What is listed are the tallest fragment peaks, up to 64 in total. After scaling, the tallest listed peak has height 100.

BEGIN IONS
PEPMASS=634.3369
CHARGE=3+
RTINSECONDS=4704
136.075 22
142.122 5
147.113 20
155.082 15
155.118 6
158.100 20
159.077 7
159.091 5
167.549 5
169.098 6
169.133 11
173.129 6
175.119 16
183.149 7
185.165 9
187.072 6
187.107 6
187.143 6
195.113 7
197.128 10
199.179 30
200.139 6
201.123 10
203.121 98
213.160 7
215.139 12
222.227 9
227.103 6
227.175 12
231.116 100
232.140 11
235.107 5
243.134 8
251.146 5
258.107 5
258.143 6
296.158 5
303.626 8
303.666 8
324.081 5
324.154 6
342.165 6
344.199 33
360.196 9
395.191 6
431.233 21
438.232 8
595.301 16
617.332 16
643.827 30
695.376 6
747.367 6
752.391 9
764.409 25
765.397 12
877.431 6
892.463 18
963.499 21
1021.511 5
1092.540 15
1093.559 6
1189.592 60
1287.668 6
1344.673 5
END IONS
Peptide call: MVIITGPPEAQFK[Carboxymethyl]AQGR
How sure: 75%
Neutral mass: 1899.989 Da
Assignments: internal-GP 155.082, internal-TG 159.077, y1 175.119, internal-VI-CO 185.165, internal-IT-CO 187.143, internal-PP 195.113, internal-IT-H2O 197.128, internal-II-CO 199.179, a2 203.121, internal-VI 213.160, internal-IT 215.139, internal-PE 227.103, internal-II 227.175, b2 231.116, y2 232.140, internal-K[Carboxymethyl]A 258.143, internal-PPE 324.154, b3 344.199, y3 360.196, internal-PPEA 395.191, y4 431.233, y10++ 595.301, y5 617.332, y11++ 643.827, y6 764.409, y7 892.463, y8 963.499, y9 1092.540, y10 1189.592

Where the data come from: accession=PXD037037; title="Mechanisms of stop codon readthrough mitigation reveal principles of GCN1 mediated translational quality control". Species listed for the study: Caenorhabditis elegans and Homo sapiens. The proteins had been digested by trypsin. How were the spectra acquired? On Q Exactive HF, using HCD.